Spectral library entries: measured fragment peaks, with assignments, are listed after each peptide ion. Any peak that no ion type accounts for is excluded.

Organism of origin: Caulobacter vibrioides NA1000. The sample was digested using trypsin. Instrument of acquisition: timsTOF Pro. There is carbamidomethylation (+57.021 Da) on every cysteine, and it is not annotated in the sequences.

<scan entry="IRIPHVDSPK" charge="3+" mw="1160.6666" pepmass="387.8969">
<MZ>226.155 253.164 309.197 313.186 331.198 383.277 446.225 463.304 480.329 617.392 831.482</MZ>
<ab>12 27 36 10 22 55 13 11 37 100 37</ab>
<ion>"y2-18" "b2-17" "b5^2" "y3-18" "y3" "b3" "y4" "b4-17" "b4" "b5" "b7"</ion>
</scan>
Certainty: 0.98